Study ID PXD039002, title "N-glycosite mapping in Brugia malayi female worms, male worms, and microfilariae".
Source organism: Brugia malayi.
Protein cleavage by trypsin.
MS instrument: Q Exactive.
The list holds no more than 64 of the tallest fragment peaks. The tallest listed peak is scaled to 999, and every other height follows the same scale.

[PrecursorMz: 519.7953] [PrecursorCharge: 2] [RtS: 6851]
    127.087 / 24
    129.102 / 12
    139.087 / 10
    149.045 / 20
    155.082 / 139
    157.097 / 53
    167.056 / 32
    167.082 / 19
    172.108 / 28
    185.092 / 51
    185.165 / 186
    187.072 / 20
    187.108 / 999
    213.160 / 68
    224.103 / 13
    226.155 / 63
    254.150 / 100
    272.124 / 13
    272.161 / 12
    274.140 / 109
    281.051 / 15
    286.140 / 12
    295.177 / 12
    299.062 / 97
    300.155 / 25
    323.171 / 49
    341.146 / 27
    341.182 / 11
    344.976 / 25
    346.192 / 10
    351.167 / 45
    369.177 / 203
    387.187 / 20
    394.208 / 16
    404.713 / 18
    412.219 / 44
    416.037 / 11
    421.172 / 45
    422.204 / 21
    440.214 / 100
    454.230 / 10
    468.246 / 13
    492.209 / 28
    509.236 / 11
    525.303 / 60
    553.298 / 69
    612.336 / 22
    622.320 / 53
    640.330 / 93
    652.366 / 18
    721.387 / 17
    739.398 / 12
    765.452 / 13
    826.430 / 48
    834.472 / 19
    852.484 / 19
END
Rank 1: VLPGVDALSPA, 0.90
Mods: none
Precursor error: +0.3 ppm
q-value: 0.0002
Protein match: Phosphoglycerate kinase (bma-pgk-1, A0A0H5S3P5)
Location: 405-415
Measured neutral mass: 1037.576 Da
Order taken from the database: V1-L2, P3-A7, P10-A11
Explained peaks: y2 (187.108); y3 (274.140); y9 (826.430); b2 (213.160); b7 (652.366); b8 (765.452); b9 (852.484); b9-H2O (834.472); a2 (185.165); internal PG-CO (127.087); internal GV-CO (129.102); internal PG (155.082); internal GV (157.097); internal SP-H2O (167.082); internal SP (185.092); internal DA (187.072); internal PGV (254.150); internal GVD (272.124); internal ALS (272.161); internal VDA (286.140); internal DAL (300.155); internal PGVD (369.177); internal DALS (387.187); internal PGVDA (440.214); internal PGVDAL (553.298)